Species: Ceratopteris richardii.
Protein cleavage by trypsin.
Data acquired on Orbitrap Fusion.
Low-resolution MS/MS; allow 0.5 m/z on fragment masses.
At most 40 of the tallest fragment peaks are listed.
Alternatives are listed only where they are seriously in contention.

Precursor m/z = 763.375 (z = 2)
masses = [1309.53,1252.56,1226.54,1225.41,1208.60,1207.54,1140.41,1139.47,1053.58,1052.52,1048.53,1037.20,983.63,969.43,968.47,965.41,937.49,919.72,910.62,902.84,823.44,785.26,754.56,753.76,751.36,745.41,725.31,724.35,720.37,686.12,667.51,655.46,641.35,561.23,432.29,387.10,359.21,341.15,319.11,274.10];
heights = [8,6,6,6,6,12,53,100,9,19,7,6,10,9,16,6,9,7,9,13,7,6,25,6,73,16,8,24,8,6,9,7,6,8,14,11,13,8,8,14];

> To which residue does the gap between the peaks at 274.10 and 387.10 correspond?
A gap of 113.00 fits leucine or isoleucine (L/I), residue mass 113.08.

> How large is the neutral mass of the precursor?
In daltons, 1524.735, from (m/z − 1.00728) × 2.

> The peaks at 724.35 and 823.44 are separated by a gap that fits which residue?
Difference 99.09, in line with valine (V) (residue mass 99.07).

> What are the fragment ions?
[(274.10, "b3"), (319.11, "y3"), (359.21, "a4"), (387.10, "b4"), (432.29, "y4"), (561.23, "y5 or a6"), (655.46, "y12 2+"), (686.12, "b7-NH3"), (724.35, "y6"), (725.31, "y6 13C"), (754.56, "precursor-H2O 2+"), (785.26, "b8-NH3"), (823.44, "y7"), (937.49, "y8"), (965.41, "b9"), (1052.52, "y9"), (1053.58, "y9 13C"), (1139.47, "y10"), (1140.41, "y10 13C"), (1207.54, "b11"), (1208.60, "b11 13C"), (1252.56, "y11"), (1309.53, "y12")]

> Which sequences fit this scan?
TDGISDNVYEIATK [almost certain, 99%]

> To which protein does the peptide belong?
Puromycin-sensitive aminopeptidase (KP509_03G019600, A0A8T2UXW5), residues 985 to 998.

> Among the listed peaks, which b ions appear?
b3, b4, b9 and b11.

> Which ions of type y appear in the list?
y3, y4, y6, y7, y8, y9, y10, y11 and y12.

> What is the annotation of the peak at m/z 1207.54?
The annotation at m/z 1207.54 is b11, which stands for the first 11 residues (TDGISDNVYEI), charge 1+.